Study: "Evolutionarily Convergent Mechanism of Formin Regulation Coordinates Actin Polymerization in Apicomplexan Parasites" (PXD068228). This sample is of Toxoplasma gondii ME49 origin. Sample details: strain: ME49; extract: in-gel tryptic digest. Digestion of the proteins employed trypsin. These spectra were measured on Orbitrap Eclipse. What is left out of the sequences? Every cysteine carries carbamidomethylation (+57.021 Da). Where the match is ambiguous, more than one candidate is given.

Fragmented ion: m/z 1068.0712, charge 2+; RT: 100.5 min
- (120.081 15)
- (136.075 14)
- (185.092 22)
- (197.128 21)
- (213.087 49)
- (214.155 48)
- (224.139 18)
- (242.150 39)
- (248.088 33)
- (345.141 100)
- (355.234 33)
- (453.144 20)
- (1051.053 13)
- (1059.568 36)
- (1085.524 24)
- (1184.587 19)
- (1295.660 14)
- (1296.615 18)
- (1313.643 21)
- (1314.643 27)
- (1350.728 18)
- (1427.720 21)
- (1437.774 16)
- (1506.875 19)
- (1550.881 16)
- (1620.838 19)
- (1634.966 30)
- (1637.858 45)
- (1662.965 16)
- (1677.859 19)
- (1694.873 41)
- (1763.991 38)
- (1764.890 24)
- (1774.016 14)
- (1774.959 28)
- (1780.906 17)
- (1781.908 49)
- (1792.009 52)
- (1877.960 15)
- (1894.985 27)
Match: QLLSGPLLEVGRLEGVEPDN 90%
Calculated monoisotopic mass: 2134.1270 Da | Protein match: RAP domain-containing protein (TGME49_237010, S8EW79) | Location: 626-645 | Taxon: Toxoplasma gondii | Residues whose order the peaks leave open: Q1-L2, S4-L8, G11-E17, D19-N20
Explained peaks:
214.155,a2
224.139,b2-H2O
242.150,b2
248.088,y2
345.141,y3
355.234,b3
1059.568,precursor-NH3 2+
1085.524,y10
1184.587,y11
1296.615,y12-NH3
1313.643,y12
1314.643,y12 iso1
1780.906,y17